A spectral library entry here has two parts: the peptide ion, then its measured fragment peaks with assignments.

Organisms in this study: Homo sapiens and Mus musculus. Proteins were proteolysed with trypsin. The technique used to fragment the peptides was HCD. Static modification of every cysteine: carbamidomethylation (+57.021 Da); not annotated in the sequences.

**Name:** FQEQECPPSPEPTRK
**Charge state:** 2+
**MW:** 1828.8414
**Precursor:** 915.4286
<101.071, 4.90> (immonium Q)
<101.715, 11.73>
<101.722, 46.04>
<101.834, 6.30>
<102.055, 2.73> (immonium E)
<110.072, 10.32>
<112.062, 3.38>
<112.086, 4.28> (immonium R-NH3)
<120.081, 25.05> (immonium F)
<129.103, 9.09> (y1-H2O)
<130.085, 4.26> (y1-NH3)
<136.076, 3.50>
<141.102, 3.47>
<147.113, 7.50> (y1)
<158.092, 4.61>
<165.102, 15.75>
<175.119, 39.94>
<186.123, 2.65>
<201.086, 2.55>
<204.135, 3.88>
<229.128, 4.16>
<230.113, 2.80>
<240.097, 6.67>
<241.080, 2.98>
<242.149, 8.45>
<243.107, 2.80>
<244.092, 2.66>
<244.165, 5.31>
<246.156, 5.85>
<258.108, 10.61>
<276.134, 23.79> (b2)
<282.143, 2.61> (PPS internal)
<290.080, 3.05>
<314.171, 2.53>
<316.114, 10.10>
<331.197, 6.51>
<342.213, 4.18>
<357.176, 7.81>
<358.210, 2.95>
<359.240, 23.20>
<369.141, 7.34>
<386.166, 3.85> (QEQ internal)
<387.154, 4.64>
<405.176, 11.68> (b3)
<416.188, 9.42>
<418.136, 3.31> (QEC internal)
<418.230, 2.54>
<422.201, 2.57>
<428.212, 6.57>
<429.196, 8.08>
<444.170, 3.91>
<459.172, 4.66>
<501.314, 15.08> (y4)
<504.778, 6.62> (y9²⁺)
<508.241, 4.79> (PPSPE internal)
<516.206, 2.89> (b4-NH3)
<533.233, 4.11> (b4)
<539.247, 3.97>
<540.233, 2.62>
<542.286, 4.60>
<557.256, 15.64>
<558.247, 3.09>
<559.319, 100.00>
<628.296, 3.66>
<642.344, 2.66>
<657.321, 2.77>
<662.276, 6.85> (b5)
<670.341, 5.85>
<670.772, 3.24>
<674.344, 8.60>
<679.307, 3.04>
<702.341, 19.72>
<704.833, 2.80> (y12-NH3²⁺)
<727.411, 13.86> (y6)
<741.374, 2.73>
<749.362, 2.84>
<768.856, 3.95> (y13-H2O²⁺)
<769.371, 2.84>
<777.862, 4.37> (y13²⁺)
<814.443, 3.68> (y7)
<822.296, 3.69>
<833.387, 3.87> (y14-NH3²⁺)
<873.467, 2.79>
<880.452, 12.02>
<897.473, 7.21>
<898.465, 13.88>
<905.948, 3.58>
<906.432, 6.26> (precursor-H2O²⁺)
<911.498, 11.35> (y8)
<990.528, 3.25> (y9-H2O)
<991.528, 3.83> (y9-NH3)
<1008.546, 62.84> (y9)
<1010.565, 2.86>
<1154.610, 2.74>
<1168.578, 19.38> (y10)
<1297.619, 9.20> (y11)
<1340.530, 7.96>
<1425.684, 6.75> (y12)
<1426.663, 3.33>
<1554.724, 9.38> (y13)
Confidence: very high, 99%